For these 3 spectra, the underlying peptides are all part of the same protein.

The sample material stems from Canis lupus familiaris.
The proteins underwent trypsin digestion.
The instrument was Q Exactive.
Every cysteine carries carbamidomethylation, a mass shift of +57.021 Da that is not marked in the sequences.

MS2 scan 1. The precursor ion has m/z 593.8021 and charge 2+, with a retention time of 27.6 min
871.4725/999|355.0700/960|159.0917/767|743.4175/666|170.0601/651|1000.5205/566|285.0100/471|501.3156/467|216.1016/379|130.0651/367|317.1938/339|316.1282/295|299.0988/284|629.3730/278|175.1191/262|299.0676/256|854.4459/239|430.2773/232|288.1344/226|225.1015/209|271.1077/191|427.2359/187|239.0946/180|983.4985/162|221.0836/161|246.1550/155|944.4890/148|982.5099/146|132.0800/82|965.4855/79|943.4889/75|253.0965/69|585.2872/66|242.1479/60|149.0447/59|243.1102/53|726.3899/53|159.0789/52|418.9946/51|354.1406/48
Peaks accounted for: 175.1191 -> y1 | 246.1550 -> y2 | 317.1938 -> y3 | 430.2773 -> y4 | 501.3156 -> y5 | 629.3730 -> y6 | 743.4175 -> y7 | 871.4725 -> y8 | 1000.5205 -> y9 | 316.1282 -> b2 | 726.3899 -> y7-NH3 | 854.4459 -> y8-NH3 | 982.5099 -> y9-H2O | 983.4985 -> y9-NH3 | 288.1344 -> a2 | 585.2872 -> parent-NH3++ | 243.1102 -> int(QN) | 159.0917 -> imm. W
Putative peptide: WEQNQALAAR
Est. probability: 99%

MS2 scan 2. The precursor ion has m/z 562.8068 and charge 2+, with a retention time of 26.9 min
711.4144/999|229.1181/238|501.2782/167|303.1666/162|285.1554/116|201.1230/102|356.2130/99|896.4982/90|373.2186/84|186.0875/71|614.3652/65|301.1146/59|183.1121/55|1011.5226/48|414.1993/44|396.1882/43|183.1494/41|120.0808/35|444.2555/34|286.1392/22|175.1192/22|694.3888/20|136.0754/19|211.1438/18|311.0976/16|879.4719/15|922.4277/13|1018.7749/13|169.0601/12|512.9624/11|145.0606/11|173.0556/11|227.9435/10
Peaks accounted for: 175.1192 -> y1 | 373.2186 -> y3 | 444.2555 -> y4 | 501.2782 -> y5 | 614.3652 -> y6 | 711.4144 -> y7 | 356.2130 -> y7++ | 896.4982 -> y9 | 1011.5226 -> y10 | 229.1181 -> b2 | 286.1392 -> b3 | 414.1993 -> b4 | 694.3888 -> y7-NH3 | 879.4719 -> y9-NH3 | 396.1882 -> b4-H2O | 201.1230 -> a2 | 145.0606 -> int(DG-CO) | 173.0556 -> int(DG) | 183.1494 -> int(PL-CO) | 186.0875 -> int(GQ) | 211.1438 -> int(PL) | 301.1146 -> int(DGQ)
Putative peptide: LDGQPLGAPTR
Est. probability: 99%

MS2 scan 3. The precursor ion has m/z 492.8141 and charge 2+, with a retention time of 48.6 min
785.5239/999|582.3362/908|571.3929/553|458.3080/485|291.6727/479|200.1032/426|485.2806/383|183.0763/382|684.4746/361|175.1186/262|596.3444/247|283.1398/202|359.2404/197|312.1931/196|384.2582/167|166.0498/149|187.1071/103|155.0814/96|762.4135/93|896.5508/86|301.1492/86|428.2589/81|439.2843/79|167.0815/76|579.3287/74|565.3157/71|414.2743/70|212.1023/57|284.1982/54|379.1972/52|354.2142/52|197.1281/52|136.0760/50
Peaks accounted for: 175.1186 -> y1 | 359.2404 -> y3 | 458.3080 -> y4 | 571.3929 -> y5 | 684.4746 -> y6 | 785.5239 -> y7 | 200.1032 -> b2 | 301.1492 -> b3 | 384.2582 -> y7-H2O++ | 896.5508 -> y8-NH3 | 183.0763 -> b2-NH3 | 283.1398 -> b3-H2O | 284.1982 -> int(LVA)
Putative peptide: AQTLLVAIR
Est. probability: 99%
Probable co-eluting peptide: TPIVGQPSIPGGPVR, 3+, precursor 492.28. Ions: 312.1931 -> b3 | 428.2589 -> y4 | 485.2806 -> y5 | 582.3362 -> y6

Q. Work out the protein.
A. Laminin subunit alpha-5 (LAMA5, A0A8C0Z4K3).